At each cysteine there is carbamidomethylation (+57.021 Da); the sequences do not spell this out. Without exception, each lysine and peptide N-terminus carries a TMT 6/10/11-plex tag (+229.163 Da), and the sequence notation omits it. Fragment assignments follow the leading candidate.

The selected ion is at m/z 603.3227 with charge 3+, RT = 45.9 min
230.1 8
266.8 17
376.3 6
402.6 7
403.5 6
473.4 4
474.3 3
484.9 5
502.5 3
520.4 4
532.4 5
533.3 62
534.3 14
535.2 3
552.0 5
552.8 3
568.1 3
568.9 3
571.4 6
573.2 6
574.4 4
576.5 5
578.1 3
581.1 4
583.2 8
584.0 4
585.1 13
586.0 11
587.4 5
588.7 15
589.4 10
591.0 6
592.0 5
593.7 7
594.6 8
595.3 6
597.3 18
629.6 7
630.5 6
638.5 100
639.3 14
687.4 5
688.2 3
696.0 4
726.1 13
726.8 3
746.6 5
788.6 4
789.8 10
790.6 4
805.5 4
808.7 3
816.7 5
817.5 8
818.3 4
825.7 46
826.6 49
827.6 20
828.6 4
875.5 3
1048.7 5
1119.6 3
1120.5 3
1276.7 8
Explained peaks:
mz,ion
376.3,y1
532.4,y2
266.8,y2++
805.5,y5
638.5,y10++
696.0,y11++
746.6,y12++
533.3,b3
1276.7,b11
597.3,prec-H2O+++
534.3,b3 isotope
Likeliest peptide: STDAPSQSTGDRK
Posterior probability: 0.99
PTMs: only the fixed ones
Precursor error: -0.8 ppm
Matched intensity: 37%
Cleavages seen: 6 of 12
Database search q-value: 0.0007
Protein: Trinucleotide repeat-containing gene 6B protein (TNRC6B, Q9UPQ9)
Location: 406-418

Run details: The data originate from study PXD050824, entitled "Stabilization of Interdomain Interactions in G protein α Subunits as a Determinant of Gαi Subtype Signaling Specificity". Organism: Homo sapiens. For digestion, trypsin was used. Fragmentation by CID; spectra measured on Orbitrap Fusion. Expect fragment mass errors of up to 0.5 m/z.